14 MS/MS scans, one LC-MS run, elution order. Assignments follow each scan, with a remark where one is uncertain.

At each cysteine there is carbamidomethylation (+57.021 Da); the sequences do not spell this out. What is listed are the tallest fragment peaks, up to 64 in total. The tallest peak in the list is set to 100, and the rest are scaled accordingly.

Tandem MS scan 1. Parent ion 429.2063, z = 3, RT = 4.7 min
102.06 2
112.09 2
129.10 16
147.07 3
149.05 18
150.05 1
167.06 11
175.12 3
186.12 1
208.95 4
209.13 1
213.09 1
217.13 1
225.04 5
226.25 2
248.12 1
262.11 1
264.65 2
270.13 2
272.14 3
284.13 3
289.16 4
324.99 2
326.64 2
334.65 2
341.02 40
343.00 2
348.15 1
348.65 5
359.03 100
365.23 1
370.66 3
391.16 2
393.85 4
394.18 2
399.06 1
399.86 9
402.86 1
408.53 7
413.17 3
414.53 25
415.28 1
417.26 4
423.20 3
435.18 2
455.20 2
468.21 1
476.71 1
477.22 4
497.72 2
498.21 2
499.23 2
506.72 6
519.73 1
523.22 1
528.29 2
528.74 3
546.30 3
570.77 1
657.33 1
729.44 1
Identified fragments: 102.06 [imm. E]; 112.09 [imm. R-NH3]; 175.12 [y_1]; 209.13 [y_3++]; 264.65 [y_4-H2O++]; 272.14 [y_2-NH3]; 289.16 [y_2]; 370.66 [b_6++]; 417.26 [y_3]; 423.20 [prec-H2O+++]; 435.18 [b_7++]; 499.23 [b_8++]; 519.73 [y_8-H2O++]; 528.29 [y_4-H2O]; 528.74 [y_8++]; 546.30 [y_4]; 657.33 [y_5-H2O]
Candidates, best first:
1) TKLTEEEKNR + a calcium ion in place of two protons (+37.947 Da) (site open) (prob. 40%)
2) another sequence or form (prob. 60%)

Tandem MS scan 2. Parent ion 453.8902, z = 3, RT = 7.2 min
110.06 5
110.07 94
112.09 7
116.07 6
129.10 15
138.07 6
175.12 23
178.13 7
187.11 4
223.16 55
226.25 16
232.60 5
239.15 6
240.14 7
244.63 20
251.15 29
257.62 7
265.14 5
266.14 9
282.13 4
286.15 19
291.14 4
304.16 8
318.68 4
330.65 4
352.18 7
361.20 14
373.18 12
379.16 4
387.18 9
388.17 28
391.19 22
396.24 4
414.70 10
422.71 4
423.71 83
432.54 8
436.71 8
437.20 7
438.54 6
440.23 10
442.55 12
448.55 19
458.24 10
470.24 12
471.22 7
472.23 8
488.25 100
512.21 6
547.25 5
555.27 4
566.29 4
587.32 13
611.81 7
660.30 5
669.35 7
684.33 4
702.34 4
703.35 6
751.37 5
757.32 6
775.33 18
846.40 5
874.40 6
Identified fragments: 110.07 [imm. H]; 112.09 [imm. R-NH3]; 175.12 [y_1]; 223.16 [a_2]; 244.63 [y_4++]; 251.15 [b_2]; 286.15 [y_2-H2O]; 304.16 [y_2]; 318.68 [b_5++]; 361.20 [b_3-H2O]; 373.18 [y_3-H2O]; 387.18 [b_6++]; 391.19 [y_3]; 470.24 [y_4-H2O]; 471.22 [y_4-NH3]; 488.25 [y_4]; 555.27 [y_9++]; 587.32 [y_5]; 611.81 [y_10++]
Candidates, best first:
1) HIQKEDVPSER and a sodium ion in place of a proton (+21.982 Da), position not fixed by the fragments (prob. 90%)
Species: Bos taurus

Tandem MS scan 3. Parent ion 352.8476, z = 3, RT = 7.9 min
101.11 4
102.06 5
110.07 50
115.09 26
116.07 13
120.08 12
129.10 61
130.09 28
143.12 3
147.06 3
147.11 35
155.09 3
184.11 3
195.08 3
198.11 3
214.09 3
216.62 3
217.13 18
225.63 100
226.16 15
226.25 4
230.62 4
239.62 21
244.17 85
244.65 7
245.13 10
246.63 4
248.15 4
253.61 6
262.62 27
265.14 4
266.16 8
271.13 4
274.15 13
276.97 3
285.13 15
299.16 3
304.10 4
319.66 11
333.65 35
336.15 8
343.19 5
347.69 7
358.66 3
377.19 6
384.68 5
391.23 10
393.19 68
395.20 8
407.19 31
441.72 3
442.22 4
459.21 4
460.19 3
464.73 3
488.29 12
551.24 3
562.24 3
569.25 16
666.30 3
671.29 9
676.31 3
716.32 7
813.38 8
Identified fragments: no assignments
Candidates, best first: unknown

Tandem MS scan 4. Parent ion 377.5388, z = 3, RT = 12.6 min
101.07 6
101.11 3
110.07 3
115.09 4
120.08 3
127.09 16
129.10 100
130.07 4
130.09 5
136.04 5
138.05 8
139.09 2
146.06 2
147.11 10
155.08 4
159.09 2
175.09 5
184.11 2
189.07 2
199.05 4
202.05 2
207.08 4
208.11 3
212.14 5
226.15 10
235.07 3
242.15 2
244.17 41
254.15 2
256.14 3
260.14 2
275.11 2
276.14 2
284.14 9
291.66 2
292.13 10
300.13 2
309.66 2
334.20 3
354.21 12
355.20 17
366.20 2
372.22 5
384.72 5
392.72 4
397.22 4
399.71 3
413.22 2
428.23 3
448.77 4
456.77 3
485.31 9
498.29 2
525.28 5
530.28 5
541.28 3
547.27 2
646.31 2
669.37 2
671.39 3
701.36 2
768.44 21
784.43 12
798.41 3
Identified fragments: 101.07 [imm. Q]; 101.11 [imm. K]; 129.10 [y_1-H2O]; 130.09 [y_1-NH3]; 147.11 [y_1]; 159.09 [imm. W]; 207.08 [a_2]; 226.15 [y_2-H2O]; 235.07 [b_2]; 244.17 [y_2]; 354.21 [y_3-H2O]; 355.20 [y_3-NH3]; 372.22 [y_3]; 384.72 [y_6++]; 397.22 [internal PWI]; 428.23 [internal WIQ]; 448.77 [y_7++]; 485.31 [y_4]; 525.28 [internal PWIQ]; 530.28 [y_8++]; 646.31 [b_5]; 671.39 [y_5]; 768.44 [y_6]
Candidates, best first:
1) AM[Dioxidation]KPWIQPK (prob. 90%)
Species: Bos taurus

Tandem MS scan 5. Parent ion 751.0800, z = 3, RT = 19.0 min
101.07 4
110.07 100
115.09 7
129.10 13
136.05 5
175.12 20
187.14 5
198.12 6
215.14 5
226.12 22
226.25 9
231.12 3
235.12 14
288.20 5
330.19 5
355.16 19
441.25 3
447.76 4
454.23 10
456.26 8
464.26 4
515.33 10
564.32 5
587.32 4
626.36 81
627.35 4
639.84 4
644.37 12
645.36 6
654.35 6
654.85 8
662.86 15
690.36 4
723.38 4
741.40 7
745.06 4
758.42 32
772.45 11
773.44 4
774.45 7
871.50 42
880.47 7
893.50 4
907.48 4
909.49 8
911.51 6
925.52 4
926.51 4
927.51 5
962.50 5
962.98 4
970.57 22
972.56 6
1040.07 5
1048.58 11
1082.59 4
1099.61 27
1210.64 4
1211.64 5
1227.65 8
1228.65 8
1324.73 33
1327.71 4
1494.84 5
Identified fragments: 101.07 [imm. Q]; 110.07 [imm. H]; 175.12 [y_1]; 198.12 [internal PQ-CO]; 226.12 [internal PQ]; 235.12 [b_2]; 288.20 [y_2]; 330.19 [b_3-H2O]; 355.16 [internal PQE]; 454.23 [internal PQEV]; 464.26 [b_8++]; 515.33 [y_4]; 626.36 [y_5-H2O]; 627.35 [y_5-NH3]; 644.37 [y_5]; 654.35 [y_11-NH3++]; 654.85 [y_11-NH3++ 13C]; 662.86 [y_11++]; 741.40 [y_6-NH3]; 758.42 [y_6]; 871.50 [y_7]; 909.49 [b_8-H2O]; 927.51 [b_8]; 970.57 [y_8]; 1048.58 [y_18-H2O++]; 1082.59 [y_9-NH3]; 1099.61 [y_9]; 1210.64 [y_10-NH3]; 1211.64 [y_10-NH3 13C]; 1227.65 [y_10]; 1228.65 [y_10 13C]; 1324.73 [y_11]; 1494.84 [y_13]
Candidates, best first:
1) HPIKH[Oxidation]QGLPQEVLNENLLR (prob. 40%)
2) HP[Oxidation]IKHQGLPQEVLNENLLR (prob. 5%)
3) another sequence or form (prob. 55%)
The doubt is over which residue is modified.

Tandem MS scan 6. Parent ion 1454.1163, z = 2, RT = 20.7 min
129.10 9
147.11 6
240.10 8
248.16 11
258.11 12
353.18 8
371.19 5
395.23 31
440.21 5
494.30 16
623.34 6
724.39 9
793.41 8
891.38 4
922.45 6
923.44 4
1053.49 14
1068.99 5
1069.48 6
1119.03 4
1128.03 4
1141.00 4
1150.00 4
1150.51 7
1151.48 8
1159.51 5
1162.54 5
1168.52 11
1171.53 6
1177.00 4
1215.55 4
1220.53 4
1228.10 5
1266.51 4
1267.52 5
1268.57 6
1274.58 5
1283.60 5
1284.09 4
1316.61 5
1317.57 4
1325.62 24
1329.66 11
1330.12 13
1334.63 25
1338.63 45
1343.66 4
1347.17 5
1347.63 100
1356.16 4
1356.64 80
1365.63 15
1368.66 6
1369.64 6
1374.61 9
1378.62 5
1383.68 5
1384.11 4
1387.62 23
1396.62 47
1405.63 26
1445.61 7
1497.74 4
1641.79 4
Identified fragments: 129.10 [y_1-H2O]; 147.11 [y_1]; 240.10 [b_2-H2O]; 248.16 [y_2]; 258.11 [b_2]; 353.18 [b_3-H2O]; 371.19 [b_3]; 395.23 [y_3]; 440.21 [b_4-H2O]; 494.30 [y_4]; 623.34 [y_5]; 724.39 [y_6]; 793.41 [y_7-H3PO4]; 891.38 [y_7]; 922.45 [y_8-H3PO4]; 1053.49 [y_9-H3PO4]; 1151.48 [y_9]; 1168.52 [y_10-H3PO4]; 1215.55 [b_11-H3PO4]; 1266.51 [y_10]; 1267.52 [y_10 13C]; 1343.66 [b_12-H3PO4]; 1445.61 [prec-NH3++]
Candidates, best first:
1) EQLSTSEENS[Phospho]KKTVDMES[Phospho]TEVFTK (prob. 45%)
2) EQLS[Phospho]TSEENSKKTVDMES[Phospho]TEVFTK (prob. 20%)
3) EQLSTS[Phospho]EENSKKTVDMES[Phospho]TEVFTK (prob. 20%)
4) EQLST[Phospho]SEENSKKTVDMES[Phospho]TEVFTK (prob. 5%)
The doubt is over which residue is modified.
Species: Bos taurus

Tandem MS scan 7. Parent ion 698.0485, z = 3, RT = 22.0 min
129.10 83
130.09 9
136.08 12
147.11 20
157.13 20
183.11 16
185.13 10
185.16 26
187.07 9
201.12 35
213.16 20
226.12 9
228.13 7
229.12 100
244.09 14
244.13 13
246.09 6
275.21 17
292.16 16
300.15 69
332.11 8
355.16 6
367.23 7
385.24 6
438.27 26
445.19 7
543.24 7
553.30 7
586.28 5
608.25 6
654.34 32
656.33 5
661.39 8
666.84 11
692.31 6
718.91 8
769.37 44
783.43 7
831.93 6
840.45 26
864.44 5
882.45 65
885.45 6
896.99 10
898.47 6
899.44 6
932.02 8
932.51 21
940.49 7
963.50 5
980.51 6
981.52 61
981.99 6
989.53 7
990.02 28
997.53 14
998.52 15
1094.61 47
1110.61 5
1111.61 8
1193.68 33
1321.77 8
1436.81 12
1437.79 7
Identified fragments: 129.10 [y_1-H2O]; 130.09 [y_1-NH3]; 136.08 [imm. Y]; 147.11 [y_1]; 157.13 [internal AL-CO]; 185.13 [internal AL]; 185.16 [internal VL-CO]; 187.07 [internal DA]; 201.12 [a_2]; 213.16 [internal VL]; 228.13 [internal LN]; 229.12 [b_2]; 244.09 [internal NE]; 244.13 [internal N[Deamidated]K]; 275.21 [y_2]; 292.16 [internal YK]; 300.15 [b_3]; 332.11 [internal DTD]; 438.27 [y_3]; 445.19 [internal LDTD]; 553.30 [y_4]; 654.34 [y_5]; 656.33 [b_6]; 661.39 [y_11++]; 718.91 [y_12++]; 769.37 [y_6]; 783.43 [y_13++]; 831.93 [y_14-NH3++]; 840.45 [y_14++]; 864.44 [y_7-H2O]; 882.45 [y_7]; 896.99 [y_15++]; 899.44 [b_8]; 932.51 [y_16++]; 980.51 [b_9-H2O]; 981.52 [y_8]; 990.02 [y_17++]; 998.52 [b_9]; 1094.61 [y_9]; 1193.68 [y_10]; 1321.77 [y_11]; 1436.81 [y_12]
Candidates, best first:
1) IDALNEN[Deamidated]KVLVLDTDYKK (prob. 90%)
Species: Bos taurus

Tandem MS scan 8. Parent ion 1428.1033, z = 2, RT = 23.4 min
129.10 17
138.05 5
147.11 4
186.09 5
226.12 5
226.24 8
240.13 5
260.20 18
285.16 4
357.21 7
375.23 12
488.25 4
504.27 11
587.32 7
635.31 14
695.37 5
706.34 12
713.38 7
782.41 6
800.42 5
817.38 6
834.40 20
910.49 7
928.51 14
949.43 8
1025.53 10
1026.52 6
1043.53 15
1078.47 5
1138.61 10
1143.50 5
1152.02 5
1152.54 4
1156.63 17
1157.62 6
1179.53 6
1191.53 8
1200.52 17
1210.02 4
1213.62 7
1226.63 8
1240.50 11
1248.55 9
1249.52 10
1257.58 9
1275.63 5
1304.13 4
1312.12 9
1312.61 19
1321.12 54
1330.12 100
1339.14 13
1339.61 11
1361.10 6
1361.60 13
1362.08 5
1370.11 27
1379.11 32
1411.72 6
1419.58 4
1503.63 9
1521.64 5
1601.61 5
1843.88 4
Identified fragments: 129.10 [y_1-H2O]; 147.11 [y_1]; 240.13 [b_2-H2O]; 260.20 [y_2]; 357.21 [b_3]; 375.23 [y_3]; 504.27 [y_4]; 635.31 [y_5]; 695.37 [b_6-H2O]; 706.34 [y_6]; 713.38 [b_6]; 782.41 [b_7-H2O]; 800.42 [b_7]; 817.38 [y_7-NH3]; 834.40 [y_7]; 910.49 [b_8-H2O]; 928.51 [b_8]; 949.43 [y_8]; 1025.53 [b_9-H2O]; 1026.52 [b_9-NH3]; 1043.53 [b_9]; 1078.47 [y_9]; 1138.61 [b_10-H2O]; 1156.63 [b_10]; 1179.53 [y_10]; 1248.55 [y_11-H3PO4]; 1249.52 [b_22-H3PO4++]; 1379.11 [prec-H3PO4++]; 1411.72 [b_13-H3PO4]; 1419.58 [prec-NH3++]; 1601.61 [y_14-H3PO4]
Candidates, best first:
1) EKVNELSKDIGS[Phospho]ES[Phospho]TEDQAMEDIK (prob. 90%)
Species: Bos taurus

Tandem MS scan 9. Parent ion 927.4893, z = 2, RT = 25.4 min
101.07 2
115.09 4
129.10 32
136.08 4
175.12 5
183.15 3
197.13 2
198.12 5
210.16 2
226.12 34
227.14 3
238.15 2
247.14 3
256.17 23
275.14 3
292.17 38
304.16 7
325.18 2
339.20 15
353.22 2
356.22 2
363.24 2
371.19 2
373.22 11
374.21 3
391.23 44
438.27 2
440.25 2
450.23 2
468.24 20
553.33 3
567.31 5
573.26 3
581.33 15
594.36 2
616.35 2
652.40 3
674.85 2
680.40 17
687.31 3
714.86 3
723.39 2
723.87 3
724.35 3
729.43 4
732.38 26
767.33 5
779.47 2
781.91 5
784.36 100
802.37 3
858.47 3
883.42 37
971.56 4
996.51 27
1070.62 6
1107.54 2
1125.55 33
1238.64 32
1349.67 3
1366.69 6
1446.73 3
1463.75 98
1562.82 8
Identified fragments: 101.07 [imm. Q]; 136.08 [imm. Y]; 175.12 [y_1]; 197.13 [internal VP]; 198.12 [internal PQ-CO]; 226.12 [internal PQ]; 275.14 [b_2-NH3]; 292.17 [b_2]; 304.16 [y_2]; 325.18 [internal VPQ]; 339.20 [internal PQL]; 363.24 [a_3]; 371.19 [internal QLE]; 373.22 [b_3-H2O]; 374.21 [b_3-NH3]; 391.23 [b_3]; 438.27 [internal VPQL]; 468.24 [internal PQLE]; 573.26 [y_5]; 581.33 [internal PQLEI]; 616.35 [b_5]; 674.85 [y_12-H2O++]; 680.40 [internal PQLEIV]; 687.31 [y_6]; 723.87 [y_13-NH3++]; 729.43 [b_6]; 732.38 [y_13++]; 767.33 [y_7-NH3]; 781.91 [y_14++]; 784.36 [y_7]; 858.47 [b_7]; 883.42 [y_8]; 971.56 [b_8]; 996.51 [y_9]; 1070.62 [b_9]; 1107.54 [y_10-H2O]; 1125.55 [y_10]; 1238.64 [y_11]; 1349.67 [y_12-NH3]; 1366.69 [y_12]; 1446.73 [y_13-NH3]; 1463.75 [y_13]; 1562.82 [y_14]
Candidates, best first:
1) YKVPQLEIVPNS[Dehydrated]AEER (prob. 50%)
2) YKVPQLEIVPNSAE[Dehydrated]ER (prob. 35%)
3) another sequence or form (prob. 15%)
The doubt is over which residue is modified.
Species: Bos taurus

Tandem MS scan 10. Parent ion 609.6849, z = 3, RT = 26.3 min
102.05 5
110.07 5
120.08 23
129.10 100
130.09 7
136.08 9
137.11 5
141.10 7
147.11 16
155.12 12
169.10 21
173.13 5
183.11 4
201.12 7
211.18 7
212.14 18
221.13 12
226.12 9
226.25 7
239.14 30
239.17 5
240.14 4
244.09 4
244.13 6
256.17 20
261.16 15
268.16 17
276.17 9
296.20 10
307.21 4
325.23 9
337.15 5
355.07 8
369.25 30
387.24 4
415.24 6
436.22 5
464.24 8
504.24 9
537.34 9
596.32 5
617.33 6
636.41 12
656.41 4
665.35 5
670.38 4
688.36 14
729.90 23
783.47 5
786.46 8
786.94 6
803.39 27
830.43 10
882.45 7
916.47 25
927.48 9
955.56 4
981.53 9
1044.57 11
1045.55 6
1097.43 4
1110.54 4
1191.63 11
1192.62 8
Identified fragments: 102.05 [imm. E]; 120.08 [imm. F]; 129.10 [y_1-H2O]; 130.09 [y_1-NH3]; 141.10 [internal PA-CO]; 147.11 [y_1]; 169.10 [internal PA]; 239.14 [b_2-NH3]; 244.09 [internal NE]; 244.13 [y_2-NH3]; 256.17 [b_2]; 261.16 [y_2]; 268.16 [internal PAV]; 276.17 [internal FK]; 369.25 [b_3]; 415.24 [internal PAVF]; 504.24 [y_4]; 537.34 [b_5]; 596.32 [y_10++]; 617.33 [y_5]; 636.41 [b_6]; 656.41 [internal PAVFKI]; 688.36 [y_6]; 729.90 [y_13++]; 783.47 [b_7]; 803.39 [y_7]; 916.47 [y_8]; 1044.57 [y_9]; 1191.63 [y_10]
Candidates, best first:
1) [Delta:H(2)C(2)]-TKIPAVFKIDALNENK (prob. 85%)
2) another sequence or form (prob. 15%)
Species: Bos taurus

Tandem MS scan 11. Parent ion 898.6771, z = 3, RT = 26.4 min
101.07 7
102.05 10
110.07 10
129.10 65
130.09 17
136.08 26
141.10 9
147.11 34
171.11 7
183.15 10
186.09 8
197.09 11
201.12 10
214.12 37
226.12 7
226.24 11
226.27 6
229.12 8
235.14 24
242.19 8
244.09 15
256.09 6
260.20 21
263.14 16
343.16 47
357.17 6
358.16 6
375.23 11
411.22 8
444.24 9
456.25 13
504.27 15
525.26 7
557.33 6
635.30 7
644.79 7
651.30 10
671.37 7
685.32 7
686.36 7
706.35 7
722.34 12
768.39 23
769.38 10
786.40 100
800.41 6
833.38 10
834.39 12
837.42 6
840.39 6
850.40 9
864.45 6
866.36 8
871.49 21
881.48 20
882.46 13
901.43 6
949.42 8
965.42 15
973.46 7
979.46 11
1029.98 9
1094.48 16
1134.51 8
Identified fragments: 101.07 [imm. Q]; 102.05 [imm. E]; 129.10 [y_1-H2O]; 130.09 [y_1-NH3]; 147.11 [y_1]; 197.09 [b_2-NH3]; 214.12 [b_2]; 242.19 [y_2-H2O]; 260.20 [y_2]; 343.16 [b_3]; 358.16 [internal EDI]; 375.23 [y_3]; 456.25 [b_4]; 504.27 [y_4]; 525.26 [b_5-H3PO4]; 651.30 [y_5]; 722.34 [y_6]; 768.39 [b_7-H3PO4]; 786.40 [y_7-CH4SO]; 833.38 [y_7-NH3]; 850.40 [y_7]; 866.36 [b_7]; 881.48 [b_8-H3PO4]; 901.43 [y_8-CH4SO]; 965.42 [y_8]; 979.46 [b_8]; 1094.48 [y_9]
Candidates, best first:
1) VNELS[Phospho]KDIGS[Phospho]ES[Phospho]TEDQAM[Oxidation]EDIK (prob. 45%)
2) VNELSKDIGS[Phospho]ES[Phospho]T[Phospho]EDQAM[Oxidation]EDIK (prob. 25%)
3) VNELS[Phospho]KDIGSES[Phospho]T[Phospho]EDQAM[Oxidation]EDIK (prob. 15%)
4) VNELS[Phospho]KDIGS[Phospho]EST[Phospho]EDQAM[Oxidation]EDIK (prob. 10%)
The doubt is over which residue is modified.
Species: Bos taurus

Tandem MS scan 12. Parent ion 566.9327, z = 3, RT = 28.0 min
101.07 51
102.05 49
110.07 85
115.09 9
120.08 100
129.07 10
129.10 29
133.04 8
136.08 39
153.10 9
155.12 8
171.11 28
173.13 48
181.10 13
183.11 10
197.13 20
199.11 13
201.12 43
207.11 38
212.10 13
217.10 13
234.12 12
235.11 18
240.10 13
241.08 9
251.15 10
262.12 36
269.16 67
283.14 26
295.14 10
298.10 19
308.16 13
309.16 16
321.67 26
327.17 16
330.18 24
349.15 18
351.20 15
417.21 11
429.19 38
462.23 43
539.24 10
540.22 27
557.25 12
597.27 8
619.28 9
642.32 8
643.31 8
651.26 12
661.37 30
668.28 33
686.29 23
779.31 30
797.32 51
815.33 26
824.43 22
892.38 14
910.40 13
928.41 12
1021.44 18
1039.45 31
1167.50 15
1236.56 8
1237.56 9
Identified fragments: 101.07 [imm. Q]; 102.05 [imm. E]; 110.07 [imm. H]; 120.08 [imm. F]; 133.04 [imm. C(cam)]; 171.11 [internal PT-CO]; 173.13 [a_2]; 181.10 [internal PT-H2O]; 183.11 [b_2-H2O]; 199.11 [internal PT]; 201.12 [b_2]; 207.11 [internal SF-CO]; 212.10 [internal NP]; 217.10 [internal SF-H2O]; 234.12 [internal FN-CO]; 235.11 [internal SF]; 251.15 [y_2-H2O]; 262.12 [internal FN]; 269.16 [y_2]; 298.10 [internal CH]; 330.18 [b_3-H2O]; 349.15 [internal SFN]; 429.19 [y_3]; 462.23 [b_4]; 539.24 [y_4-H2O]; 540.22 [y_4-NH3]; 557.25 [y_4]; 619.28 [y_10++]; 642.32 [b_6-H2O]; 643.31 [b_6-NH3]; 668.28 [y_5-H2O]; 686.29 [y_5]; 797.32 [y_6-H2O]; 815.33 [y_6]; 910.40 [y_7-H2O]; 928.41 [y_7]; 1021.44 [y_8-H2O]; 1039.45 [y_8]; 1237.56 [y_10]
Candidates, best first:
1) LSFNPTQ[Ammonia-loss]LEEQCHI (prob. 75%)
2) another sequence or form (prob. 25%)

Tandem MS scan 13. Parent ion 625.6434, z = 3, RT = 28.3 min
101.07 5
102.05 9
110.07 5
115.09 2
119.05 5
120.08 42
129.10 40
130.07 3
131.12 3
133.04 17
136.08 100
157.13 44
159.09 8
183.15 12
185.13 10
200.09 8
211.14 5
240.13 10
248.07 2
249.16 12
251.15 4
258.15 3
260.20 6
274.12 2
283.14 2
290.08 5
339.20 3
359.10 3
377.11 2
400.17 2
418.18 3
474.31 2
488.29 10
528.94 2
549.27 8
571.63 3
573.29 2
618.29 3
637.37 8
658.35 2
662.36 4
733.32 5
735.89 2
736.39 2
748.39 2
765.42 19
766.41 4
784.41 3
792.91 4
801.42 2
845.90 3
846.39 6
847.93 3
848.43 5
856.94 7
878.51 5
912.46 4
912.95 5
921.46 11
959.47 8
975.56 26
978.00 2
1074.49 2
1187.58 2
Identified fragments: 101.07 [imm. Q]; 102.05 [imm. E]; 133.04 [imm. C(cam)]; 157.13 [a_2]; 159.09 [imm. W]; 185.13 [b_2]; 260.20 [y_2]; 549.27 [y_4]; 662.36 [y_5]; 784.41 [b_7]; 845.90 [y_13++]; 848.43 [y_6]; 959.47 [y_7-NH3]; 1074.49 [y_8-NH3]; 1187.58 [y_9-NH3]
Candidates, best first:
1) ALCS[Dehydrated]EKLDQWLCEKL (prob. 20%)
2) ALCSE[Dehydrated]KLDQWLCEKL (prob. 15%)
3) another sequence or form (prob. 65%)
The doubt is over which residue is modified.

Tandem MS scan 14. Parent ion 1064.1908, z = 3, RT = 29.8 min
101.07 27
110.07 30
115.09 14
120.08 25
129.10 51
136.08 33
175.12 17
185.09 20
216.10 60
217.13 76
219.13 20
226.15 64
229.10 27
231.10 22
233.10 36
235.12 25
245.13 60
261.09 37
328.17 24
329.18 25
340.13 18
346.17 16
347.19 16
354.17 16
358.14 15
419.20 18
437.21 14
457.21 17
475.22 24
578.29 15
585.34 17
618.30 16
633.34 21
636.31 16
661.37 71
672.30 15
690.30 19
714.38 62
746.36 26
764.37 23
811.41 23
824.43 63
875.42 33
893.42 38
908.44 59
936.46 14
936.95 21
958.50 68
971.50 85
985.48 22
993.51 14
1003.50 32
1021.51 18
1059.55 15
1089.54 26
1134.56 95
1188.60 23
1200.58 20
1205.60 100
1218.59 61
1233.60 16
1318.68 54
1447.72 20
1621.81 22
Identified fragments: 101.07 [imm. Q]; 110.07 [imm. H]; 120.08 [imm. F]; 136.08 [imm. Y]; 175.12 [y_1]; 340.13 [internal EPM-H2O]; 358.14 [internal EPM]; 419.20 [b_4-H2O]; 437.21 [b_4]; 618.30 [b_6-H2O]; 636.31 [b_6]; 661.37 [y_5]; 746.36 [b_7-H2O]; 764.37 [b_7]; 824.43 [y_6]; 936.95 [b_17++]; 971.50 [y_7]; 993.51 [a_9]; 1003.50 [b_9-H2O]; 1021.51 [b_9]; 1134.56 [y_8]; 1205.60 [y_9]; 1318.68 [y_10]; 1447.72 [y_11]
Candidates, best first:
1) EGIHAQQKEPMIGVN[Ammonia-loss]QELAYFYPELFR (prob. 25%)
2) EGIHAQQKEPMIGVNQ[Ammonia-loss]ELAYFYPELFR (prob. 15%)
3) another sequence or form (prob. 60%)
The doubt is over which residue is modified.

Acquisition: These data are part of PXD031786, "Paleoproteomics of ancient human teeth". Species of origin: Homo sapiens. Recorded for this sample: material: ancient tooth. The digest was prepared with trypsin. Mass spectrometer used: Orbitrap Exploris 480.